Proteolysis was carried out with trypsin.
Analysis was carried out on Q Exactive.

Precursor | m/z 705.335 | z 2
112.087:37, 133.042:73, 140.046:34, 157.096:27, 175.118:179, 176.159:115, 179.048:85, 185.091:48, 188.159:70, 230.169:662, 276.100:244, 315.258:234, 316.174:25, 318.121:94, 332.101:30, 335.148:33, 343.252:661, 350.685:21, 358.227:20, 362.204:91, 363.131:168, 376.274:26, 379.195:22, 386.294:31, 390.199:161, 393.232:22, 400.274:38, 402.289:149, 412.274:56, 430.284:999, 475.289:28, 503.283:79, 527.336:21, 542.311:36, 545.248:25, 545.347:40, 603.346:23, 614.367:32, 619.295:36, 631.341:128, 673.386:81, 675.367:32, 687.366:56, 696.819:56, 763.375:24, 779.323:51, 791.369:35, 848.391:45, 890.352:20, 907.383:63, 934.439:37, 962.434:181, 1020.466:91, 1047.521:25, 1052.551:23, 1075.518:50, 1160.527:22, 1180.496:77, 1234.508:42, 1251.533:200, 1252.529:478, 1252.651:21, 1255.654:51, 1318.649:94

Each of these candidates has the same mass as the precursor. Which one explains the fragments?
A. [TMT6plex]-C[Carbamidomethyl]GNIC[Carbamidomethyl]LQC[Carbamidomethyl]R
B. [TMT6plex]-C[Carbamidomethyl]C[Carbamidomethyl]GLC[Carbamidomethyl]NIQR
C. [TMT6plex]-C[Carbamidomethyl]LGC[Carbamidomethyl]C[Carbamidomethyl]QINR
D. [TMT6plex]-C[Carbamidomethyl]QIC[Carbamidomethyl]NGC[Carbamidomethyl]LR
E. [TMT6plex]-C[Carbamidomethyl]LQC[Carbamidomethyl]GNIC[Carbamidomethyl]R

Choice E ([TMT6plex]-C[Carbamidomethyl]LQC[Carbamidomethyl]GNIC[Carbamidomethyl]R). A count of matched b and y ions gives 5 for A, 3 for B, 5 for C, 8 for D and 13 for E.

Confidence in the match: 99%
Fragment assignments: 112.087 (R-17 immonium); 133.042 (C(cam) immonium); 175.118 (y1); 230.169 (whole tag); 318.121 (y2-17); 332.101 (internal C[Carbamidomethyl]GN); 335.148 (y2); 362.204 (a1); 390.199 (b1); 475.289 (a2); 503.283 (b2); 545.248 (y4-17); 603.346 (a3); 619.295 (y5); 631.341 (b3); 696.819 (parent-17^2); 763.375 (a4); 779.323 (y6); 791.369 (b4); 848.391 (b5); 890.352 (y7-17); 907.383 (y7); 934.439 (a6); 962.434 (b6); 1020.466 (y8); 1047.521 (a7); 1075.518 (b7)